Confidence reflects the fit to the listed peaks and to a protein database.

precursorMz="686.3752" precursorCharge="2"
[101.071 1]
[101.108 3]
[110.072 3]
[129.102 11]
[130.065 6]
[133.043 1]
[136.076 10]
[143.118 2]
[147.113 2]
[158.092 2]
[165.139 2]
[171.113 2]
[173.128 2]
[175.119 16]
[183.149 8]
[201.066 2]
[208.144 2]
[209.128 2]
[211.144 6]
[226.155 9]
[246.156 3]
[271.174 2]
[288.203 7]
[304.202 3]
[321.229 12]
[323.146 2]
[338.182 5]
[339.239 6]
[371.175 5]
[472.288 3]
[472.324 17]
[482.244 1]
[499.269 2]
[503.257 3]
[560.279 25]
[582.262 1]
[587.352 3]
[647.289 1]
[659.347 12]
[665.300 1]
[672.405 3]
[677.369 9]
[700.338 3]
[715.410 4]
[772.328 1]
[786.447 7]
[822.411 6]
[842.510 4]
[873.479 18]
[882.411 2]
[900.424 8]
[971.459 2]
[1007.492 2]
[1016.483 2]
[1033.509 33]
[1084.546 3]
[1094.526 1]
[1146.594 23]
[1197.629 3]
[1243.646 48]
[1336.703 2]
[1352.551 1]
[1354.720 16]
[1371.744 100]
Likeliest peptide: KPLC[Carbamidomethyl]SAQDALLR
Estimated confidence: 0.99
PTMs: carbamidomethylation on C4 | Molecular formula: C58H102N18O18S | Calculated monoisotopic mass: 1370.7340 Da | Precursor mass error: +1.3 ppm | Explained intensity: 72% | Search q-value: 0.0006 | Observed mass: 1370.736 Da | Order taken from the database: none
Peak identities: Imm-Q = 101.07, a1 = 101.11, Imm-C(cam) = 133.04, y1-17 = 158.09, y1 = 175.12, PL-28 internal = 183.15, b2-18 = 208.14, b2-17 = 209.13, PL internal = 211.14, b2 = 226.16, y2-17 = 271.17, y2 = 288.20, b3-18 = 321.23, b3 = 339.24, PLC[Carbamidomethyl] internal = 371.18, y4 = 472.32, b4-17 = 482.24, b4 = 499.27, y5 = 587.35, parent-18^2 = 677.37, y6 = 715.41, y7 = 786.45, y8 = 873.48, b8-18 = 882.41, b8 = 900.42, b9 = 971.46, y9-17 = 1016.48, y9 = 1033.51, b10 = 1084.55, y10 = 1146.59, b11 = 1197.63, y11 = 1243.65, parent = 1371.74

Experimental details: organism=Nicotiana benthamiana. Recorded for this sample: material: leaf; extract: streptavidin-enriched biotinylated proteins; treatment: biotin labelling; method: Q Exactive HF, top7; pooled peak list. Protease used: trypsin. Peaks come from MaxQuant's processed lists, in which most multiply charged fragments are given as 1+.